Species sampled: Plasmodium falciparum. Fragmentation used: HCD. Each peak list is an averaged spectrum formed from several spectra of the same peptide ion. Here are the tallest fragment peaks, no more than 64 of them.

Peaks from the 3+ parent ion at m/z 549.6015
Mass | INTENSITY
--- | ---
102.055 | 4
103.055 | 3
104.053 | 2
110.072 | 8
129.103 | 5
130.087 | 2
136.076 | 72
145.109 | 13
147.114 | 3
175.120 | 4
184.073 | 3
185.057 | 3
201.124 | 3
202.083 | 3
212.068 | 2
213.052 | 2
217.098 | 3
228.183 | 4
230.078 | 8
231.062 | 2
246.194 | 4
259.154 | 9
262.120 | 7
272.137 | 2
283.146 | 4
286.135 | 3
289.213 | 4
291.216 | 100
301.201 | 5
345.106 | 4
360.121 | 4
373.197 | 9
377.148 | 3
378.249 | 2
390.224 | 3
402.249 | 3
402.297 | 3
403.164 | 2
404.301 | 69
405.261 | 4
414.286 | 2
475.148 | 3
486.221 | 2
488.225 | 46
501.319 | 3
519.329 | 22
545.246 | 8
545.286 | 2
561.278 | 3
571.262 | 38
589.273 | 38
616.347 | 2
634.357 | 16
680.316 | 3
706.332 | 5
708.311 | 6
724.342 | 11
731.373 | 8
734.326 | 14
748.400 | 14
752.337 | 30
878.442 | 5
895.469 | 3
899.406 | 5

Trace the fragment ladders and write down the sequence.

The 3+ precursor ion, m/z 549.6015, has neutral mass 1645.783 Da.

y series | from C-terminus | start H2O + H+ (19.018):
y1 291.216: +272.198 = K(+144.10)
y2 404.301: +113.085 = L/I
y3 519.329: +115.028 = D
y4 634.357: +115.028 = D
y5 748.400: +114.043 = N
y6 895.469: +147.069 = F
Delta mass, final y ion to intact peptide (MH+): 751.32 = an unread stretch

b-ion series, N-terminus onward, starting at 1.007 (a proton):
b1 259.154: +258.147 = N with the terminal +144.10
b2 373.197: +114.043 = N
b3 488.225: +115.028 = D
b4 589.273: +101.048 = T
b5 752.337: +163.064 = Y
b6 899.406: +147.069 = F

The peptide that matches is [+144.1021]-NNDTYFNDDIK[+144.1021], with a calculated mass of 1645.783 Da. The mass differences alone cannot distinguish L from I.

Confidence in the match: 99%
Labelled peaks:
ion	m/z
y1	291.216
y2	404.301
y3	519.329
y4	634.357
y5	748.400
y6	895.469
b1	259.154
b2	373.197
b3	488.225
b4	589.273
b5	752.337
b6	899.406
y3-18	501.319
y4-18	616.347
y5-17	731.373
y6-17	878.442
b4-18	571.262
b5-18	734.326
a4	561.278
a5	724.342
internal-ND-28	202.083
internal-ND	230.078
internal-DD	231.062
internal-FN	262.120
internal-NDD	345.106
internal-FND	377.148
immonium Y	136.076
cleaved tag	145.109